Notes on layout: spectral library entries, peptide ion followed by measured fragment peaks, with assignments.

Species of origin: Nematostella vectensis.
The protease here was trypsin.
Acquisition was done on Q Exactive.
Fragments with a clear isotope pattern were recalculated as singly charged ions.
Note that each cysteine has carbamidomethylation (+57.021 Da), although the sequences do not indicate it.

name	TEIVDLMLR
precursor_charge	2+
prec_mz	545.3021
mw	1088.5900
#m/z	relative abundance	ion
84.045	6	E-H2O immonium
86.097	100	L/I immonium
101.071	5
120.081	19
129.102	7
136.076	7
140.071	9
143.118	15
159.092	19
168.066	7
169.134	8
171.113	20
175.119	18	y1
185.092	7
185.165	9
197.128	8
203.103	51	a2
231.097	66	b2
233.165	5
242.150	21
288.203	22	y2
344.181	13	b3
418.217	6
498.302	7
532.328	23	y4
547.263	5
595.353	14
603.347	6
623.350	5
627.345	8
647.354	32	y5
666.427	5
675.321	7
694.423	30
746.421	40	y6
750.413	22
774.413	5
849.480	7
859.507	41	y7
977.575	10
How sure: very strong, 99%

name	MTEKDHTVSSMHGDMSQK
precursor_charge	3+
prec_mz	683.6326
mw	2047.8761
#m/z	relative abundance	ion
147.113	8	y1
160.079	9
168.066	5
205.101	8	a2
215.084	5	b2-H2O
233.095	5	b2
240.135	8
266.078	7
276.168	2
284.090	6
307.105	4
344.125	2	b3-H2O
493.245	7	y4
554.231	3	y10++
605.262	6	b5
633.275	4
665.294	18	y6
714.312	2	y13-NH3++
722.818	5	y13++
778.824	7	b14++
779.336	4
802.350	26	y7
843.367	5	b7
933.386	3	y8
1020.423	3	y9
1089.434	3	y10-H2O
1107.452	11	y10
1508.755	3
1559.656	8	y14
1674.769	10
1687.715	14
1756.703	7	b16-H2O
1799.770	4	y16-NH3
1816.784	10	y16
1885.744	4	b17-NH3
1917.844	19	y17
1931.913	6
1949.925	91
2030.863	31
2048.878	100	parent
How sure: very strong, 99%

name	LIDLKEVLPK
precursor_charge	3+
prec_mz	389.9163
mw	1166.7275
#m/z	relative abundance	ion
84.045	4	E-H2O immonium
84.081	20	K-NH3 immonium
86.097	100	L/I immonium
110.071	4
119.049	5
120.081	32
129.102	30	y1-H2O
130.086	6	y1-NH3
136.076	55
147.044	4
147.113	11	y1
165.054	5
173.129	10
175.119	10
182.081	9
199.180	19	a2
201.123	25
217.134	11
226.155	5	y2-H2O
229.118	7
244.166	25	y2
245.129	8
246.182	4
249.123	6
265.118	13
293.113	9
342.202	4	b3
369.199	21
470.300	4	int(IDLK)
482.285	15
549.341	7
577.283	5
585.363	7	y5
629.351	15
713.453	6	y6
713.460	4
726.404	32
826.539	15	y7
941.569	13	y8
1054.651	9	y9
How sure: very strong, 99%

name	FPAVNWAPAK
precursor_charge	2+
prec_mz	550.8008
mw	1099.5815
#m/z	relative abundance	ion
84.045	6
84.081	12	K-NH3 immonium
86.097	100
110.072	11
120.081	34	F immonium
129.102	19	y1-H2O
130.087	9	y1-NH3
136.076	34
141.102	6
147.113	18	y1
169.097	15
169.134	11
175.119	9
185.165	19
197.129	9
199.181	19
201.123	10	y2-NH3
213.160	14
217.134	14	a2
219.113	16
227.175	6
245.129	9	b2
267.116	14
268.167	6	int(PAV)
315.202	23	y3
386.240	7	y4
589.346	7
646.344	7
661.367	6
686.358	14	y6
777.382	12
785.422	12	y7
805.424	11
806.439	8
856.463	16	y8
890.463	12
953.520	46	y9
1002.562	11
1170.550	7
1423.691	17
How sure: strong, 90%